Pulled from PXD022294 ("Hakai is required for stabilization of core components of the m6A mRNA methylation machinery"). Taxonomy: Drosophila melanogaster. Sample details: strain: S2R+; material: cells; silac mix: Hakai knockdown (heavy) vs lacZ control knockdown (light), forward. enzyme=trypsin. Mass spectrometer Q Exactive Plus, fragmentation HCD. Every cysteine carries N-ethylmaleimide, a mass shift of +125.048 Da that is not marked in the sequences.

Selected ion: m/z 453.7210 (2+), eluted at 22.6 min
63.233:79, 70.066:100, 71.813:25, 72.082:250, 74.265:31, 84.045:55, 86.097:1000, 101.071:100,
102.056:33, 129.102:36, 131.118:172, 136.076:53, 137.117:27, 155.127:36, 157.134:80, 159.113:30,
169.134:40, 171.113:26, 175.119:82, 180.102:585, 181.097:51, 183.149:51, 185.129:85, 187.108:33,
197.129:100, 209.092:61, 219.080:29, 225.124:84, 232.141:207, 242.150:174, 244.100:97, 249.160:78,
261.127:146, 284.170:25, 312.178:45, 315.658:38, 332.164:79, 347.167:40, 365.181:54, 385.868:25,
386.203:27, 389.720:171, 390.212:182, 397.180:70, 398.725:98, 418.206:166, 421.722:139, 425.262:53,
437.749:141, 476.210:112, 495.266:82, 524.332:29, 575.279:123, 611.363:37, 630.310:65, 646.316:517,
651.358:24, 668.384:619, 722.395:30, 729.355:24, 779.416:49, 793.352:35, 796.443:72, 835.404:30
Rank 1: LM(ox)AVEDGR [firm, 99%]
Mods: oxidation on M2; Molecular formula: C36H63N11O14S; Calculated monoisotopic mass: 905.4277 Da; Intensity explained: 42%; Bond coverage: 7 of 7; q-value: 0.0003; Residues whose order the peaks leave open: none
What each peak is:
86.097: imm. L/I
646.316: y6
72.082: imm. V
232.141: y2
261.127: b2
421.722: precursor-CH4SO²⁺
575.279: y5
476.210: y4
197.129: b2-CH4SO
175.119: y1
332.164: b3
397.180: y7²⁺
84.045: imm. E-H2O
365.181: y7-CH4SO²⁺
347.167: y3
793.352: y7
102.056: imm. E
729.355: y7-CH4SO